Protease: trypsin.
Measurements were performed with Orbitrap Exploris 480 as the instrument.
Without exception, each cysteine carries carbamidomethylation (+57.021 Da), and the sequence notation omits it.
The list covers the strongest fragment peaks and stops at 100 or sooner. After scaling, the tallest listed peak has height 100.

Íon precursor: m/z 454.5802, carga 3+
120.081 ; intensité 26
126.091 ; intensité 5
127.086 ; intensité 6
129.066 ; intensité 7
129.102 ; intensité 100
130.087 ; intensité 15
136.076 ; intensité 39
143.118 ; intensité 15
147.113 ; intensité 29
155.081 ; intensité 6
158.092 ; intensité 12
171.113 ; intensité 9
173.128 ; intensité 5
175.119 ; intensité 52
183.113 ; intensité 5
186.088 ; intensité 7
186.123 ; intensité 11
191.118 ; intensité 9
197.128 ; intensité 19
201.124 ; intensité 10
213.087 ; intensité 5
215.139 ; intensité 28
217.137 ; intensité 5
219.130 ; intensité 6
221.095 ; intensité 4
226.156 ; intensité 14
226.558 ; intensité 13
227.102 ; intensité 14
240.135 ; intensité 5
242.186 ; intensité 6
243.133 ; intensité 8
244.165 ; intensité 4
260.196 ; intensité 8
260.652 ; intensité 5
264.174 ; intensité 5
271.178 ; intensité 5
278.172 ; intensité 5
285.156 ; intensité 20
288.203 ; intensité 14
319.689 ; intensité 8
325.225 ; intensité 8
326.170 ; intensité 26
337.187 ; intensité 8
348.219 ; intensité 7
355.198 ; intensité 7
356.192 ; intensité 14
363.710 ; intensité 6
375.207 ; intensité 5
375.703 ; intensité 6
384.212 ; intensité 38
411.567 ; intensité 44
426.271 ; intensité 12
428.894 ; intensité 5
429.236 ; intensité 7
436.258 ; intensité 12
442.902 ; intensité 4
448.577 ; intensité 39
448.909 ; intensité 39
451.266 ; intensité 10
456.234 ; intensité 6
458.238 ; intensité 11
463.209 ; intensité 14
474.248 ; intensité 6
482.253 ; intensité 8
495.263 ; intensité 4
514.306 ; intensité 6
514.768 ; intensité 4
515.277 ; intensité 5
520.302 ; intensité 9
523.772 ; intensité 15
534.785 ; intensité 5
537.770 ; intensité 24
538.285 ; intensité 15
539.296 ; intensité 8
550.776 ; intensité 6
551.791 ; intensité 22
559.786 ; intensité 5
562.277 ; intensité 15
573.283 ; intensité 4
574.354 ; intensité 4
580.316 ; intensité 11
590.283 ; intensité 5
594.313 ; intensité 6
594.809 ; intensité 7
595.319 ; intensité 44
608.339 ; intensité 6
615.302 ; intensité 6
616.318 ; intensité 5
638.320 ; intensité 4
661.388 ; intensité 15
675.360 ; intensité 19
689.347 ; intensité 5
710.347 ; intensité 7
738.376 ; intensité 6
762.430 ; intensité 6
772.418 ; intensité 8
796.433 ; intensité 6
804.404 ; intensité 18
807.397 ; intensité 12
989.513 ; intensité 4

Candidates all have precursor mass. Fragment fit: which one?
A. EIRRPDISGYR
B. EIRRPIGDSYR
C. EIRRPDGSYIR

C, i.e. EIRRPDGSYIR. Looking at matched b and y ions, we get 9 for A, 7 for B and 13 for C.

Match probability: 0.99
Assigned peaks: 136.076: imm Y; 158.092: y1-NH3; 175.119: y1; 191.118: b3-H2O 2+; 215.139: a2; 243.133: b2; 271.178: y2-NH3; 278.172: b4 2+; 288.203: y2; 375.207: b6-H2O 2+; 384.212: b6 2+; 411.567: y10 3+; 448.577: precursor-H2O 3+; 448.909: precursor-NH3 3+; 451.266: y3; 456.234: b8 2+; 482.253: y8 2+; 537.770: b9 2+; 551.791: y9-NH3 2+; 594.313: b10 2+; 594.809: b10 2+ isotope; 595.319: y5; 608.339: y10-NH3 2+; 710.347: y6; 807.397: y7
Further peaks fit a co-eluting peptide: LEEGKEIVCQR/3 at m/z 454.24, with 463.209: y3; 562.277: y4; 675.360: y5; 804.404: y6; 989.513: y8